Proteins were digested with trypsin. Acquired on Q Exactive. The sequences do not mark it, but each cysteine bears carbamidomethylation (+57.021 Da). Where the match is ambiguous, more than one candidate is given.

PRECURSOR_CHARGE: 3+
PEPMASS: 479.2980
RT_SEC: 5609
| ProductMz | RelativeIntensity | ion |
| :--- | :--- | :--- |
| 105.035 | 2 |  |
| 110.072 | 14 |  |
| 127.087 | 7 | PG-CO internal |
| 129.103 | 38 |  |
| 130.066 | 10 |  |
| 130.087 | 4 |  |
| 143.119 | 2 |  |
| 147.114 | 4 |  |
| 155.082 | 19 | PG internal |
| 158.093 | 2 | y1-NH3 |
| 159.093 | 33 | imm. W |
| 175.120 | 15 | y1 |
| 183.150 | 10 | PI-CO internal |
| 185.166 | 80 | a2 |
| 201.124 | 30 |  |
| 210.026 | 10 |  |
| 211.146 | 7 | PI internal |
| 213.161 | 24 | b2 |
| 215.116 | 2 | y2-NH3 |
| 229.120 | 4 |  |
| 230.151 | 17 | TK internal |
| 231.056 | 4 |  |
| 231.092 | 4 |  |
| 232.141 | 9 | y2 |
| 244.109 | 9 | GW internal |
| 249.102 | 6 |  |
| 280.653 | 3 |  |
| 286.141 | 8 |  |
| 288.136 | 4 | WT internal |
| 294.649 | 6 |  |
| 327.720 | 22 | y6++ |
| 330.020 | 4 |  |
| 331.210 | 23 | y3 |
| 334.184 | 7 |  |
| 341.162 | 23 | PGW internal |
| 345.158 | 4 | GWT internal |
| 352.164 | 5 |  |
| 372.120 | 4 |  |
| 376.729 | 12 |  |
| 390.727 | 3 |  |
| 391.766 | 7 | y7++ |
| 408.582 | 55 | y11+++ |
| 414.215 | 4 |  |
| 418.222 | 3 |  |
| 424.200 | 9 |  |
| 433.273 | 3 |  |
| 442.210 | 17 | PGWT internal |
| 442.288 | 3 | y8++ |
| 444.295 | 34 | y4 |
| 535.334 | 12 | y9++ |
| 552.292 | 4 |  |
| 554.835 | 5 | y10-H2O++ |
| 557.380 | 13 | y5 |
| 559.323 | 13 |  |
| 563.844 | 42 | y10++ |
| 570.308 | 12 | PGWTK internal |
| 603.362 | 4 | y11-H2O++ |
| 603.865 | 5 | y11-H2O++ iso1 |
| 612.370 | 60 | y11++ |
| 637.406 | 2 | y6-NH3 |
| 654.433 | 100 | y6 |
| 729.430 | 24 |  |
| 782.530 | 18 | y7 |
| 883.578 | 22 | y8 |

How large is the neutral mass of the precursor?
First m/z − 1.00728, then × 3: 1434.872 Da.

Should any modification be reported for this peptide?
No, nothing to report.

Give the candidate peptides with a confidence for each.
1. LVPGWTKPIIVGR - 99%